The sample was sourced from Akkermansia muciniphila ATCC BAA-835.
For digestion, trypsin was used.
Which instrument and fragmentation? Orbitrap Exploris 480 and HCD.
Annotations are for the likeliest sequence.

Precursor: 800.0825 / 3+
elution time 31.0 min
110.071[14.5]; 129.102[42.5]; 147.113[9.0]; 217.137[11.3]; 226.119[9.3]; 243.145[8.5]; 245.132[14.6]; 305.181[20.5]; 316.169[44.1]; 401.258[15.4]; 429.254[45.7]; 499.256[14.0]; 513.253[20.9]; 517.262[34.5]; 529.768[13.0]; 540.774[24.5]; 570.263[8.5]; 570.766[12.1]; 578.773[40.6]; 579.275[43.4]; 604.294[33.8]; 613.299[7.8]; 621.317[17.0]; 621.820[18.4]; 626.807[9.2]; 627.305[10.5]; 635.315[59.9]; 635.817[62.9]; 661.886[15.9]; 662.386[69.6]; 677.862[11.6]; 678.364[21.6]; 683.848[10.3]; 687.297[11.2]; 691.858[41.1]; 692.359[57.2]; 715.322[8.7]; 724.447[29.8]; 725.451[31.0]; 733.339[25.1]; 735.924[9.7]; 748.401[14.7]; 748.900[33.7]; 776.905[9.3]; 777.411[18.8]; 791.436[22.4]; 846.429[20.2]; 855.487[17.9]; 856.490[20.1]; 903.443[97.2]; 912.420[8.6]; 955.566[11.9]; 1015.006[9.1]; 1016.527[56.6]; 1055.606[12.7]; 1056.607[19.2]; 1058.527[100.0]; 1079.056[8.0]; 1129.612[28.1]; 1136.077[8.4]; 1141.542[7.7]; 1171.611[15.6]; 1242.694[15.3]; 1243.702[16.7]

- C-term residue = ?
  K (lysine).

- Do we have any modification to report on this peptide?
  No, there is none to report.

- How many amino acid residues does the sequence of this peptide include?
  21 residues in total.

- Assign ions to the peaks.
  147.113 y1 +K; 305.181 y3 +GT; 517.262 y5 +PD; 604.294 y6 +S; 733.339 y7 +E; 903.443 y9 +GI; 1016.527 y10 +L; 1129.612 y11 +L; 1242.694 y12 +L; 243.145 b2 +KN; 513.253 b8^2; 578.773 b9^2 +M; 635.315 b10^2 +L; 691.858 b11^2 +L; 748.401 b12^2 +L; 776.905 b13^2 +G; 129.102 y1-H2O; 499.256 y5-H2O; 715.322 y7-H2O; 678.364 y13-H2O^2; 226.119 b2-NH3; 570.263 b9-NH3^2; 626.807 b10-NH3^2; 110.071 imm. H; 579.275 b9^2 isotope; 627.305 b10-NH3^2 isotope; 635.817 b10^2 isotope; 692.359 b11^2 isotope; 1243.702 y12 isotope

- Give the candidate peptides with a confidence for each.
  KNKWMAEHMLLLGIESPDGTK
P(correct): 99%

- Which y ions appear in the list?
  y1, y3, y5, y6, y7, y9, y10, y11 and y12.